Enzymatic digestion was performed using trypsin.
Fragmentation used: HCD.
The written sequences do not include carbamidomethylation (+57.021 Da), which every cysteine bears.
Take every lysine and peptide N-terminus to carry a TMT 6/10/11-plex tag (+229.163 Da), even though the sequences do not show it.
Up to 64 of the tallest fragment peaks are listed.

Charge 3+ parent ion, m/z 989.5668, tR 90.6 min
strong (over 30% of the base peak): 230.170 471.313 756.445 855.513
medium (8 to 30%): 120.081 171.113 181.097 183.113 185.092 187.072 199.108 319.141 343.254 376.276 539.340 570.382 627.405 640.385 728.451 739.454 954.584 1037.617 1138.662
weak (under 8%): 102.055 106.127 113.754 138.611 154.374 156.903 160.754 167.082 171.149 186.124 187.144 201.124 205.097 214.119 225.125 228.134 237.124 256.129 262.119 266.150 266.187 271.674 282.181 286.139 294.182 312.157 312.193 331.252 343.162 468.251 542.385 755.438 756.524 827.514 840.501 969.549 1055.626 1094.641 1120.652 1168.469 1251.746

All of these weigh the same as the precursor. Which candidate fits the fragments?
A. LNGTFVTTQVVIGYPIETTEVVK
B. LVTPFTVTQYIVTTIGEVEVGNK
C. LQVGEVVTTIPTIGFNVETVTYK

It is C, LQVGEVVTTIPTIGFNVETVTYK.

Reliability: 99%
Assigned peaks: y1 = 376.276, y2 = 539.340, y3 = 640.385, y4 = 739.454, y5 = 840.501, y6 = 969.549, b1 = 343.254, b2 = 471.313, b3 = 570.382, b4 = 627.405, b5 = 756.445, b6 = 855.513, b7 = 954.584, b8 = 1055.626, b8-H2O = 1037.617, b9-H2O = 1138.662, b10-H2O = 1251.746, a3 = 542.385, a5 = 728.451, a6 = 827.514, IG internal = 171.113, PT-H2O internal = 181.097, VT-H2O internal = 183.113, NV-CO internal = 186.124, GE internal = 187.072, PT internal = 199.108, VT internal = 201.124, GF internal = 205.097, NV internal = 214.119, QV internal = 228.134, FN internal = 262.119, VGE internal = 286.139, TIP-H2O internal = 294.182, TIP internal = 312.193, GFN internal = 319.141, NVE internal = 343.162, imm. E = 102.055, imm. F = 120.081, intact tag = 230.170